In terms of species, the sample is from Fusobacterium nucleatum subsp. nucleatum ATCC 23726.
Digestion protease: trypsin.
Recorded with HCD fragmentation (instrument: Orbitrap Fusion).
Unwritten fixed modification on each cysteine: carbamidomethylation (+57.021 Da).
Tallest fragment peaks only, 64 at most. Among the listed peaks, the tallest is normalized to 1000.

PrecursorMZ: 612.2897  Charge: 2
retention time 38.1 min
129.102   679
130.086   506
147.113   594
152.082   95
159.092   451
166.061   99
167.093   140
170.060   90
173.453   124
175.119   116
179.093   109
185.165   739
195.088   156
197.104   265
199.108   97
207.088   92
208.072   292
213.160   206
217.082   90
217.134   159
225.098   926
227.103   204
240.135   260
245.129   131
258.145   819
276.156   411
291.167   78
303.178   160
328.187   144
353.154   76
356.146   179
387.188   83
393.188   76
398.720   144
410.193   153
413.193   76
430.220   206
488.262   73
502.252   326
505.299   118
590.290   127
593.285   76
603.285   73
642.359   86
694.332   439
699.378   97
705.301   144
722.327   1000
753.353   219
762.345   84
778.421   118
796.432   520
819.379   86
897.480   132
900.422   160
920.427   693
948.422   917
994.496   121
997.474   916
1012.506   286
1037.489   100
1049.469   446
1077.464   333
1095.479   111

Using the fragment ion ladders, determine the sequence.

For the precursor at m/z 612.2897 in charge state 2+, the neutral mass is 1222.565 Da.

y-ion series, C-terminus onward, starting at 19.018 (water plus a proton):
y1 147.113: +128.095 = K
y2 276.156: +129.043 = E
y4 502.252: +226.096 = a gap (could be E + P, in either order)
y? 1037.489: +535.237 = a gap, not read here
From: last y ion; to: whole peptide (MH+); difference: 186.08 = W

Take a proton (1.007) as the start and read the b series from the N-terminus:
b? 430.220: +429.213 = a gap, not read here
b? 593.285: +163.065 = Y
b? 722.327: +129.042 = E
b? 819.379: +97.052 = P
b? 948.422: +129.043 = E
b? 1077.464: +129.042 = E
Delta mass, final b ion to full peptide (MH+ minus water): 128.10 = K

Joining the ladders at b 430.220 and y 1037.489: 243.13 = a gap (could be D + K, or R + S, in either order)

These singly charged ions give only part of the sequence: W[gap 243.13]YEPEEK.

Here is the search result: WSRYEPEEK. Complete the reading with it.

The gap of 243.13 is SR, calculated 243.133.
The whole peptide comes to 1222.562 Da, against 1222.565 measured.

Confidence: almost certain, 99%
Ions assigned: b(5) (722.327), b(7) (948.422), y(2)-H2O (258.145), a(7) (920.427), y(1)-H2O (129.102), y(1) (147.113), y(1)-NH3 (130.086), imm(W) (159.092), a(8) (1049.469), a(5) (694.332), y(2) (276.156), b(8) (1077.464), y(4) (502.252), b(3) (430.220), internal-EPE (356.146), b(6)^2+ (410.193), b(5)-NH3 (705.301), y(8) (1037.489), b(6) (819.379), y(3)-H2O (387.188), b(3)-NH3 (413.193), b(4) (593.285), b(5)-NH3^2+ (353.154), parent-H2O^2+ (603.285)
Another precursor seems to contribute: VIDTPGHTIGSK (2+, m/z 612.83): b(2) (213.160), y(3) (291.167), b(3) (328.187), y(5) (505.299), y(6) (642.359), y(7) (699.378), y(8) (796.432), y(9) (897.480), y(10) (1012.506)